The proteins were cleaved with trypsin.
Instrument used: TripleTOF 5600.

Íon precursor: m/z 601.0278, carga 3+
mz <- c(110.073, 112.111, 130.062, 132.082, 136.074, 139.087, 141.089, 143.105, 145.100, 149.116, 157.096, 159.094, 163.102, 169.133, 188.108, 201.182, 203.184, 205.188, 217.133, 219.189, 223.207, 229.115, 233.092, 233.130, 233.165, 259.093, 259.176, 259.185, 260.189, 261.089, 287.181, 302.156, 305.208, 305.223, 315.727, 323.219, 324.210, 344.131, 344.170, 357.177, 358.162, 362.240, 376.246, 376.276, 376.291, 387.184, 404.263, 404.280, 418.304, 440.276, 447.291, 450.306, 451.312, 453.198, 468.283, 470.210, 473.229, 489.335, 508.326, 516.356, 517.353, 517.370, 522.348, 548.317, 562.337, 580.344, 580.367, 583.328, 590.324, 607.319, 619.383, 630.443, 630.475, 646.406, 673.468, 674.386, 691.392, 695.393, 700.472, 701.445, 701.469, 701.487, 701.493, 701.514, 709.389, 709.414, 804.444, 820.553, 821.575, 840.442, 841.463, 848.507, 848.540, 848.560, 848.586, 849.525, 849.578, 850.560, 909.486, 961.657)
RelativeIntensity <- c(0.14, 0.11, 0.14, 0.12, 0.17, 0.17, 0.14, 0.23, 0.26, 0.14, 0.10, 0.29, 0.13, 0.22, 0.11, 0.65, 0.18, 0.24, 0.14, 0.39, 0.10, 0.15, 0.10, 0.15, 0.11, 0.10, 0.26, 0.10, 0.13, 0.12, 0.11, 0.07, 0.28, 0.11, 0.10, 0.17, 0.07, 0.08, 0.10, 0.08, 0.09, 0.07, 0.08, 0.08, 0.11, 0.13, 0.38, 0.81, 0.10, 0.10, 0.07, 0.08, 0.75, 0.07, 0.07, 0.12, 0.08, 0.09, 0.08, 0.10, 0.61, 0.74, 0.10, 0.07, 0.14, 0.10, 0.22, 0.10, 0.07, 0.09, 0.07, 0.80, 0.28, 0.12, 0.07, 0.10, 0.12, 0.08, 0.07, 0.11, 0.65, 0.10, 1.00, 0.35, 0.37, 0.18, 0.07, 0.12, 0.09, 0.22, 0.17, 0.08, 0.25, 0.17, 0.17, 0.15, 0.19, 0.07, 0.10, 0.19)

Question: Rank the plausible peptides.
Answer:
  [+304.2054]-VLLAFLMEEK[+304.2054]	very high, 99%

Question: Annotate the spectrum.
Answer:
376.291,a1
404.280,b1
451.312,y1
517.370,b2
580.367,y2
630.443,b3
691.392,y3-H2O
701.487,b4
709.414,y3
840.442,y4
848.560,b5
961.657,b6

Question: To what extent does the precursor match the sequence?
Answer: The error is -3.6 ppm relative to the theoretical m/z of 601.0300.